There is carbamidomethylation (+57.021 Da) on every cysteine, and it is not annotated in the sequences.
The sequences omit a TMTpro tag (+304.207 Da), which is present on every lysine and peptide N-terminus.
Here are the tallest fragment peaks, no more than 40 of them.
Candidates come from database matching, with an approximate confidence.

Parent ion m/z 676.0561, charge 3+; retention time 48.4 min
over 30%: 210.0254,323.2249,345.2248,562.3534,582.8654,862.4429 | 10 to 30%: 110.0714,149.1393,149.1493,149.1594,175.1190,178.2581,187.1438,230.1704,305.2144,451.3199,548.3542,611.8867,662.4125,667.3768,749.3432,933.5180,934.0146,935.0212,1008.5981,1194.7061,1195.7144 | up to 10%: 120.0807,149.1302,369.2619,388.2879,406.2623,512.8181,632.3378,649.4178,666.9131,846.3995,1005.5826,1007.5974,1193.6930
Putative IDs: {"KAIQDPAFSDGIR": "probable, 90%"}
Modifications: only the fixed ones
Monoisotopic mass: 2025.1504 Da
Error: -1.9 ppm
Matched intensity: 34%
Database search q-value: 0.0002
Protein's organism: Mus musculus
Neutral mass: 2025.146 Da
Ion assignments:
y1 175.1190
y3 345.2248
y8 862.4429
b1++ 369.2619
b5++ 582.8654
b7++ 666.9131
immonium F 120.0807
tag ion 305.2144

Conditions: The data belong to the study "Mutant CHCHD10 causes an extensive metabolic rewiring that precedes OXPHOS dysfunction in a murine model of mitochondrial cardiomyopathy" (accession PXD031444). Species sampled: Mus musculus. Sample details: material: heart. Proteins were cut into peptides with trypsin. MS/MS on Orbitrap Fusion Lumos, fragmentation by HCD.